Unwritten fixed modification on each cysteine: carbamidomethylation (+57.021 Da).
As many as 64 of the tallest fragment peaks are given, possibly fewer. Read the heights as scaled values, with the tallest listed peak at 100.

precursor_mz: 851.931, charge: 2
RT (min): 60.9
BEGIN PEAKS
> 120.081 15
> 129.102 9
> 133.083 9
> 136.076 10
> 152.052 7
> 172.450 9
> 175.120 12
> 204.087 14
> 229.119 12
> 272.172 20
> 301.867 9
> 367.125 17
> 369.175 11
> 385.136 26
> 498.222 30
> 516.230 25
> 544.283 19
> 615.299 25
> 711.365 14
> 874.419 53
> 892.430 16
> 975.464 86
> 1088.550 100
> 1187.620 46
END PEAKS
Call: EGDTLVLTCAVTGNPR, highly likely
Monoisotopic mass: 1701.8356 Da; Explained intensity: 75%; Stretches of unproven order: E1-L5, C9-V11, T12-N14
Marked peaks:
175.120 → y(1)
272.172 → y(2)
544.283 → y(5)
874.419 → y(8)
975.464 → y(9)
1088.550 → y(10)
1187.620 → y(11)
516.230 → b(5)
615.299 → b(6)
385.136 → b(4)-H2O
498.222 → b(5)-H2O

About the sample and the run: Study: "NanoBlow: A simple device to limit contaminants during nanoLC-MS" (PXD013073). Species of origin: Mus musculus. Sample conditions: material: brain tryptic digest; dose: 100 ng peptide injected. enzyme=trypsin. Instrument: Q Exactive; fragmentation: HCD.